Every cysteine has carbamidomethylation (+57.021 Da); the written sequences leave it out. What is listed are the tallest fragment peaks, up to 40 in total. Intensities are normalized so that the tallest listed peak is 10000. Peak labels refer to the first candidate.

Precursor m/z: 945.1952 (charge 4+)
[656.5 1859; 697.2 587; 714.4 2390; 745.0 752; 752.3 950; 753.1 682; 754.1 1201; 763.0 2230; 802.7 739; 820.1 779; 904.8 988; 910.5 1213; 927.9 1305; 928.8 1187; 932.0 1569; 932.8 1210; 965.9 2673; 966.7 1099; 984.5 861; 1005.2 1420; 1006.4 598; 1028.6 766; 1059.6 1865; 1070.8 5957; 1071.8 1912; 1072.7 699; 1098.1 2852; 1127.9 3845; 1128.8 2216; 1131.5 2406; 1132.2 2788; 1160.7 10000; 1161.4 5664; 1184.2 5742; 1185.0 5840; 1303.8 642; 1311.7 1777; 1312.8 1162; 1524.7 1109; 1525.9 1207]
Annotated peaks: {"y31+++": 1160.7, "y19++": 1070.8, "y21++": 1184.2, "y20++": 1127.9, "y17++ or b27+++": 965.9, "y30+++": 1131.5, "y19+++": 714.4, "b14++": 763.0, "y27+++": 1005.2, "b14 isotope": 1525.9, "b14": 1524.7, "y20+++": 752.3, "y8": 984.5, "b15++": 820.1}
Sequence: NNASTDYDLSDKSINPLGGFVHYGEVTN(+0.98)DFVM(+15.99)LK (75%)
Measured neutral mass: 3776.752 Da

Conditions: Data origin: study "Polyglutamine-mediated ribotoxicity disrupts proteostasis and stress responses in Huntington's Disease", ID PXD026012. The study covers Homo sapiens and Mus musculus. Sample conditions: method: CID, ion trap MS/MS peak list (MaxQuant). Digestion protease: trypsin. Expect fragment mass errors of up to 0.5 m/z.